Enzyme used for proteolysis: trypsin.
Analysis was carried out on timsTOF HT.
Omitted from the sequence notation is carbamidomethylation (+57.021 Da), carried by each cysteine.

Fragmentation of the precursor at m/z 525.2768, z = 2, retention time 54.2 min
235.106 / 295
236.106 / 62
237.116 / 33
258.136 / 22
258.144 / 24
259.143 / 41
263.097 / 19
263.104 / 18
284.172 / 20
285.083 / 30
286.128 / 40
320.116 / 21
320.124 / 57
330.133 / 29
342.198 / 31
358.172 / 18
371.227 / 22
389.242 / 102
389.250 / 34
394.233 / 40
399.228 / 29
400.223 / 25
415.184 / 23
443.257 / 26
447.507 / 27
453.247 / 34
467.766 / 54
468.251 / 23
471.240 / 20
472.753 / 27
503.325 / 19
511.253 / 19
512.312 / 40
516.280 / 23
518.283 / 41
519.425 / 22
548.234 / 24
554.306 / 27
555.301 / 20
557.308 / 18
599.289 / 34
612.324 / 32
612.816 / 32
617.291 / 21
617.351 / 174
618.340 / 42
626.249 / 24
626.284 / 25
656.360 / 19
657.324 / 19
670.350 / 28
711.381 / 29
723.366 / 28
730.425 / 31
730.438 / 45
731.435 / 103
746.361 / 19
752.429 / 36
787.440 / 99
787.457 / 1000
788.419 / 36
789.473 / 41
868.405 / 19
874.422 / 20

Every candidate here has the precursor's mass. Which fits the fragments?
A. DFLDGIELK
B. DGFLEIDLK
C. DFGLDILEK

DFGLDILEK (C).

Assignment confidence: almost certain
Ion assignments: y7 (787.46), a2 (235.11), y5 (617.35), y3 (389.24), b3 (320.12), y8(2+) (467.77), y6 (730.44), y7(2+) (394.23), internal GLDI (399.23), y2-18 (258.14), b5 (548.23), parent-18(2+) (516.28), y3-18 (371.23), b2 (263.10)